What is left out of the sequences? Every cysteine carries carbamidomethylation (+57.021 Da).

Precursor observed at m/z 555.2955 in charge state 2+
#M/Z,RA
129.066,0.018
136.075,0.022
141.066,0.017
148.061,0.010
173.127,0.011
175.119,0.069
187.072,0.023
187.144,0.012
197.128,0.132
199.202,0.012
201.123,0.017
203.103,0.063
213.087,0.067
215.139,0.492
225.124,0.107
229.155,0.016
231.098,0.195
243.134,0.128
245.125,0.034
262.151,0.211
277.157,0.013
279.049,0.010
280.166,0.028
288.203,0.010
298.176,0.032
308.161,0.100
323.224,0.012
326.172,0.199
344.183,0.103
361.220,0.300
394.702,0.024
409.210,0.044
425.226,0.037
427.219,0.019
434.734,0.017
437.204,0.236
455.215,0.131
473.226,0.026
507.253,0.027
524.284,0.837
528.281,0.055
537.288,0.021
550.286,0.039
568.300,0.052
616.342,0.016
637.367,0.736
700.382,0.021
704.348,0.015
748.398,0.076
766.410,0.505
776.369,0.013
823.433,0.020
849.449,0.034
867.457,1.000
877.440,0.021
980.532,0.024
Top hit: ELTELYVSR 99%
Modifications: none | Elemental formula: C49H80N12O17 | Bonds covered: 7 of 8 | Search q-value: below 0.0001 | From protein: VIT family protein (FEAC_13680, A0A0D8FUT4) | Organism: Ferrimicrobium acidiphilum
Peak annotations:
| m/z | ion |
|---|---|
| 175.119 | y1 |
| 262.151 | y2 |
| 361.220 | y3 |
| 524.284 | y4 |
| 637.367 | y5 |
| 766.410 | y6 |
| 867.457 | y7 |
| 243.134 | b2 |
| 344.183 | b3 |
| 473.226 | b4 |
| 245.125 | y2-NH3 |
| 507.253 | y4-NH3 |
| 748.398 | y6-H2O |
| 849.449 | y7-H2O |
| 425.226 | y7-H2O++ |
| 225.124 | b2-H2O |
| 326.172 | b3-H2O |
| 455.215 | b4-H2O |
| 568.300 | b5-H2O |
| 215.139 | a2 |
| 203.103 | int(TE-CO) |
| 213.087 | int(TE-H2O) |
| 231.098 | int(TE) |
| 277.157 | int(LY) |
| 136.075 | imm(Y) |

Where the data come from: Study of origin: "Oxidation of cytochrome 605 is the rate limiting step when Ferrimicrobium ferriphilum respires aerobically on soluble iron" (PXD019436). The sample comes from Ferrimicrobium acidiphilum DSM 19497. Sample conditions: strain: DSM 19497; material: cells. Digested with trypsin. Spectra were recorded on Orbitrap Fusion using HCD fragmentation.